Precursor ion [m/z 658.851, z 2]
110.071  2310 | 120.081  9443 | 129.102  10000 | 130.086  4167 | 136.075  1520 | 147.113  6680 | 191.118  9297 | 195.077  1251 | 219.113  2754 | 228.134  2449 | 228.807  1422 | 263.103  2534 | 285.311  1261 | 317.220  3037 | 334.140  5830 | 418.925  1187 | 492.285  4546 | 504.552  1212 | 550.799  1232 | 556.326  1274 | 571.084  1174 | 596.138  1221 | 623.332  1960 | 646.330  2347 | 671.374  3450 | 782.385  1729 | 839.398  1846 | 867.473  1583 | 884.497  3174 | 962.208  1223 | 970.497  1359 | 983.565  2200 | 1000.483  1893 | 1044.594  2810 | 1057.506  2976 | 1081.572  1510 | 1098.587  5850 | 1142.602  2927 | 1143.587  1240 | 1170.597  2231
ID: AFDVGRPQEGLK
Probability correct: 0.99
Other contenders: none found
Mods: none
Formula: C58H93N17O18
Calculated monoisotopic mass: 1315.6884 Da
Intensity explained: 77%
Bond coverage: 8 of 11
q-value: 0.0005
Order not shown by the fragments: G5-R6, P7-E9
Fragment ions:
immonium F 120.081
y1-H2O+ 129.102
y1-NH3+ 130.086
y1+ 147.113
a2+ 191.118
b2+ 219.113
internal-FD 263.103
y3+ 317.220
b3+ 334.140
y9++ 492.285
y11++ 623.332
b6+ 646.330
y6+ 671.374
y8-NH3+ 867.473
y8+ 884.497
y9+ 983.565
b9+ 1000.483
b10+ 1057.506
y10-NH3+ 1081.572
y10+ 1098.587
a11+ 1142.602
b11+ 1170.597

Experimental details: Proteins were cut into peptides with trypsin. The instrument used was Q Exactive.